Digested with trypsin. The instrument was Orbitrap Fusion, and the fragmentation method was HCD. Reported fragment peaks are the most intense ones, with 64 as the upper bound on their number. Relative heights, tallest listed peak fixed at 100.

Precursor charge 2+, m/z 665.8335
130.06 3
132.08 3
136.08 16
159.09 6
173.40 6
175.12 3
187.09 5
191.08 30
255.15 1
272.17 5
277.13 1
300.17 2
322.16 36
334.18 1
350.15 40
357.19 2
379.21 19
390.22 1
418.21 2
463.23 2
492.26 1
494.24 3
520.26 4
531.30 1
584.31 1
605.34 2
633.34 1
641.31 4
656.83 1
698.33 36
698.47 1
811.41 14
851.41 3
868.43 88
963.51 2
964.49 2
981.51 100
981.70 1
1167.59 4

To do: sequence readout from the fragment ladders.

A neutral mass of 1329.652 Da follows from the precursor at m/z 665.8335 with charge 2+.

y series, C-terminal residue first, counted from water plus a proton (19.018):
y1 175.12: +156.10 = R
y3 379.21: +204.09 = a gap (could be F + G, in either order)
y4 494.24: +115.03 = D
y5 641.31: +147.07 = F
y6 698.33: +57.02 = G
y7 811.41: +113.08 = L/I
y8 868.43: +57.02 = G
y9 981.51: +113.08 = L/I
y10 1167.59: +186.08 = W
What is left from the last y ion to MH+: 163.07 = Y

From the N-terminus, the b series, with one proton (1.007) as its origin:
b2 350.15: +349.14 = a gap (could be W + Y, in either order)
b3 463.23: +113.08 = L/I
b4 520.26: +57.03 = G
b5 633.34: +113.08 = L/I

Sequence with mass gaps: YWLGLGFD<204.09>R. Leu and Ile weigh the same, so both are written L.

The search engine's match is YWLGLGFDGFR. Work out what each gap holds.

204.09 = GF (calculated 204.090)
Its calculated mass is 1329.651 Da, and the precursor gives 1329.652.

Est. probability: 0.99
Annotated peaks:
981.51: y9
868.43: y8
350.15: b2
322.16: a2
698.33: y6
379.21: y3
136.08: immonium Y
811.41: y7
159.09: immonium W
272.17: int(WL-CO)
641.31: y5
520.26: b4
1167.59: y10
494.24: y4
175.12: y1
851.41: y8-NH3
357.19: int(WLG)
300.17: int(WL)
963.51: y9-H2O
964.49: y9-NH3
463.23: b3
605.34: a5
584.31: y10++
633.34: b5
492.26: a4
656.83: precursor-H2O++